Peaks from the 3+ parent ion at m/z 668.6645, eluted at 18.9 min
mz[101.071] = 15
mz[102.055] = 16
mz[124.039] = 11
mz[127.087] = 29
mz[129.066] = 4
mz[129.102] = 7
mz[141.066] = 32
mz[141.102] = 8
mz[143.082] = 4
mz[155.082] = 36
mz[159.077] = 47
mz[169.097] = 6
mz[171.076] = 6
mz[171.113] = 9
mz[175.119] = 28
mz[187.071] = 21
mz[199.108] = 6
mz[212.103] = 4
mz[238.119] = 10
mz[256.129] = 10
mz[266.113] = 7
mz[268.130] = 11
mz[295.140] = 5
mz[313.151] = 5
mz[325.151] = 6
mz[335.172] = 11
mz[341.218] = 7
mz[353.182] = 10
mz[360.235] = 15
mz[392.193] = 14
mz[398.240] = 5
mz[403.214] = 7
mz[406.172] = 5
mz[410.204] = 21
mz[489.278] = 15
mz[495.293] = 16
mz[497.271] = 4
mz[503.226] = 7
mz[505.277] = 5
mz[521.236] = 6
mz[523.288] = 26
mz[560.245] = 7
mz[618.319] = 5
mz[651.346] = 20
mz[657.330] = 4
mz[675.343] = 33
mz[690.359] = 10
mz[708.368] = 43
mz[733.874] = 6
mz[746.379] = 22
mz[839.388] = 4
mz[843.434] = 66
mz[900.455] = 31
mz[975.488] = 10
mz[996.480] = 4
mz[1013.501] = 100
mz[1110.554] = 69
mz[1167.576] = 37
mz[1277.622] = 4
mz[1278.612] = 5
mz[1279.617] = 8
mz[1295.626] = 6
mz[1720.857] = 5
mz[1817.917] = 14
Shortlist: {"GEPGPTGIQGPP(+15.99)GPAGEEGKR": "75%"}
Assignments: imm Q = 101.07, imm E = 102.06, int(PG-CO) = 127.09, int(AG) = 129.07, int(PA-CO) = 141.10, int(P(+15.99)G-CO) = 143.08, int(PG) = 155.08, a2 = 159.08, int(PA) = 169.10, int(P(+15.99)G) = 171.08, int(GI) = 171.11, y1 = 175.12, b2 = 187.07, int(PT) = 199.11, a3 = 256.13, b3-H2O = 266.11, int(GPP(+15.99)) = 268.13, int(GPTG) = 313.15, int(GPP(+15.99)G) = 325.15, int(PGPT) = 353.18, y3 = 360.24, int(PGPTG) = 410.20, y4 = 489.28, int(PTGIQ) = 497.27, b6-H2O = 521.24, int(PGPTGI) = 523.29, y5 = 618.32, y6-H2O = 657.33, y6 = 675.34, y7 = 746.38, y8 = 843.43, y9 = 900.46, y10-NH3 = 996.48, y10 = 1013.50, y11 = 1110.55, y12 = 1167.58, y13-H2O = 1277.62, y13-NH3 = 1278.61, y13-NH3 iso1 = 1279.62, y13 = 1295.63, y18 = 1720.86, y19 = 1817.92

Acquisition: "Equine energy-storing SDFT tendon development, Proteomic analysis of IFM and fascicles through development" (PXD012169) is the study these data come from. Species: Equus caballus. The sample: material: superficial digital flexor tendon fascicles. The peptides come from proteins digested with trypsin. Instrument | Q Exactive.